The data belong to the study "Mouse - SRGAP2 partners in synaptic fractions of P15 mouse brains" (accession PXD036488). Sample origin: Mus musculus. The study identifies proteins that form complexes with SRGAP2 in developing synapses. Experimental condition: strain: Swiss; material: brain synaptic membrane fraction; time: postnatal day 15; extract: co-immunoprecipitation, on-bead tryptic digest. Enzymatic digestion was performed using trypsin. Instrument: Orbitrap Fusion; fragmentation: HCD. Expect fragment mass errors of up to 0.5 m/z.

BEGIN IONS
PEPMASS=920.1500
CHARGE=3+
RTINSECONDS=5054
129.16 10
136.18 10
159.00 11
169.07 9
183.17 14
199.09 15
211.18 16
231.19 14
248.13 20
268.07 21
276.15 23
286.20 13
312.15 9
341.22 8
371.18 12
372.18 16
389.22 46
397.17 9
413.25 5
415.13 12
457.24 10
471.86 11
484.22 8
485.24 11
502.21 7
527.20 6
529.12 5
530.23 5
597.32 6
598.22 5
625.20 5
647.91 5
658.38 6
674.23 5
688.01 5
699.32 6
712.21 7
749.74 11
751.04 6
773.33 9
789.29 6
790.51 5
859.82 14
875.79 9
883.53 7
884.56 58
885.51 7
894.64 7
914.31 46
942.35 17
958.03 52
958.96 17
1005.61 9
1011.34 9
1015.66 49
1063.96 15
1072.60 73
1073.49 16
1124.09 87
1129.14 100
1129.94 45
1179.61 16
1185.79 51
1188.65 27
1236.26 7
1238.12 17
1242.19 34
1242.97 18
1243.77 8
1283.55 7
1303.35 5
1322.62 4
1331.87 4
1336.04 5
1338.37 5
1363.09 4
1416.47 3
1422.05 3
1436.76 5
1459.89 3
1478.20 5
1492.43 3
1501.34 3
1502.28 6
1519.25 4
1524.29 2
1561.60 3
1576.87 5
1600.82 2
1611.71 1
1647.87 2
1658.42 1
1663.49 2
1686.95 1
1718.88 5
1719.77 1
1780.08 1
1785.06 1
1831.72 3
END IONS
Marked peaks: y5 (658.38) | y7 +QR (942.35) | y7 2+ (471.86) | y15 2+ (884.56) | y16 2+ +F (958.03) | y17 2+ +D (1015.66) | y18 2+ +N (1072.60) | y19 2+ +L (1129.14) | y20 2+ +I (1185.79) | y21 2+ +L (1242.19) | b2 +QF (276.15) | b3 +L (389.22) | b4 +I (502.21) | b21 2+ (1236.26) | y4-NH3 (527.20) | b3-H2O (371.18) | b3-NH3 (372.18) | b4-H2O (484.22) | b4-NH3 (485.24) | b5-H2O (597.32) | a2 (248.13) | precursor-H2O 3+ (914.31)
Sequence: QFLILNDFPSVNEAIDQRNQQLR
Match probability: 0.99
Cleavages seen: 10 of 22
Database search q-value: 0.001
Species: Mus musculus
Observed mass: 2757.428 Da
Order not fixed by the main ion series: Q1-F2, P9-D16, Q17-R18, N19-Q21, L22-R23